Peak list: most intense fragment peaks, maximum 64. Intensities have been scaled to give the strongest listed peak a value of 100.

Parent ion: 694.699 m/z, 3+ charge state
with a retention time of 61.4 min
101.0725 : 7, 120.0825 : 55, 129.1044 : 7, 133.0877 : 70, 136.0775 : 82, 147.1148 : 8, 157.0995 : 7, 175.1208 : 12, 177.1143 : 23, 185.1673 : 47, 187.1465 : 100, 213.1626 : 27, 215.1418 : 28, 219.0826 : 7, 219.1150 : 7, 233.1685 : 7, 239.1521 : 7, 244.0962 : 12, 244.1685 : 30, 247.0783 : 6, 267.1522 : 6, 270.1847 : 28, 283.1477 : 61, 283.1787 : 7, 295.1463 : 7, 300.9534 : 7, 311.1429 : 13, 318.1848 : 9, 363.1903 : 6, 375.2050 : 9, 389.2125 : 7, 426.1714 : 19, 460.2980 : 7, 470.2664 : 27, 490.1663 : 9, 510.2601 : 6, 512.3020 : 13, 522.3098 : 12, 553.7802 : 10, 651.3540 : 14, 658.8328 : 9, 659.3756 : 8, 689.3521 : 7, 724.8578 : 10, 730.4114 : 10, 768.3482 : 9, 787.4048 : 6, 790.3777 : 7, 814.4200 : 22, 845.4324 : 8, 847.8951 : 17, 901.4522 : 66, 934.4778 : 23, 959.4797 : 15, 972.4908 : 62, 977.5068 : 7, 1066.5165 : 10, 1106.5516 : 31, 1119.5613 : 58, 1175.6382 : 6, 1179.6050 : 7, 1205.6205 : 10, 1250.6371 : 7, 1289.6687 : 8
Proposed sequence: TIFFVSHALGQIEEFTDK
Confidence in the match: very high
Formula: C97H144N22O29
Explained intensity: 24%
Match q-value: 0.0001
Precursor neutral mass: 2081.075 Da
Order not shown by the fragments: T1-I2, V5-H7, G10-I12, T16-D17
Fragment ions:
187.1465 a2
120.0825 F immonium
215.1418 b2
934.4778 y16++
959.4797 b17-H2O++
1066.5165 y9
768.3482 y6
147.1148 y1
129.1044 y1-H2O
101.0725 Q immonium
1250.6371 y11
1179.6050 y10
510.2601 y4
787.4048 y14++
363.1903 y3
Further peaks fit a co-eluting peptide: VGIFASYESFLR [z=2] - b2 157.0995, y1 175.1208, b3 270.1847, y4 522.3098, y5 651.3540, y6 814.4200, y7 901.4522, y8 972.4908, y9 1119.5613, y11 1289.6687

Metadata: Enzyme: trypsin. Measured on Q Exactive HF-X (HCD).